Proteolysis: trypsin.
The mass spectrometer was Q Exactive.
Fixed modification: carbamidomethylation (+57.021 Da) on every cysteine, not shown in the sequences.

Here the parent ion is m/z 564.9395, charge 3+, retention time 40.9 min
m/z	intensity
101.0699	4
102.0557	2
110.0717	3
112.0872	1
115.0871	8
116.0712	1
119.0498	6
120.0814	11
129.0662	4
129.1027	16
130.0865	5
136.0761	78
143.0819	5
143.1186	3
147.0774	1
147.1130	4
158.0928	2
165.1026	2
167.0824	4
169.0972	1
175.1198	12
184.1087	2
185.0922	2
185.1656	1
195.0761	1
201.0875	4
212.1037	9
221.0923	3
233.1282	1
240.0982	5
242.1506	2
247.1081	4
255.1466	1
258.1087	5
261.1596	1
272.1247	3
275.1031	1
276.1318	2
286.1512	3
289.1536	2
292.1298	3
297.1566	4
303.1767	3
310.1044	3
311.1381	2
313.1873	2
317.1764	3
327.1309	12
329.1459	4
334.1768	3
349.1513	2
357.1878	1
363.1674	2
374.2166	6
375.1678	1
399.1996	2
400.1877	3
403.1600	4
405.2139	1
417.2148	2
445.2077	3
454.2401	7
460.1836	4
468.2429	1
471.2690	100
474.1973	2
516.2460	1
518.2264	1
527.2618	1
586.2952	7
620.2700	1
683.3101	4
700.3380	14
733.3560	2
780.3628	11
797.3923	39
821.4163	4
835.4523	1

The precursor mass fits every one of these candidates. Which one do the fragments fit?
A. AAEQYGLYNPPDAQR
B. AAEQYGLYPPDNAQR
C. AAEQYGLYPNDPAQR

Final answer: C, AAEQYGLYPNDPAQR.

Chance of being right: 0.99
Ion assignments:
101.0699,immonium Q
102.0557,immonium E
112.0872,immonium R-NH3
115.0871,a2
136.0761,immonium Y
143.0819,b2
158.0928,y1-NH3
169.0972,PA internal
175.1198,y1
184.1087,PN-CO internal
201.0875,AE internal
212.1037,PN internal
221.0923,YG internal
240.0982,EQ-H2O internal
258.1087,EQ internal
272.1247,b3
286.1512,y2-NH3
292.1298,QY internal
297.1566,PAQ internal
303.1767,y2
311.1381,AEQ-H2O internal
327.1309,PND internal
329.1459,AEQ internal
334.1768,YGL internal
349.1513,QYG internal
357.1878,y3-NH3
374.2166,y3
375.1678,YPN internal
399.1996,y7(2+)
400.1877,b4
454.2401,y4-NH3
471.2690,y4
586.2952,y5
620.2700,b6
683.3101,y6-NH3
700.3380,y6
733.3560,b7
780.3628,y7-NH3
797.3923,y7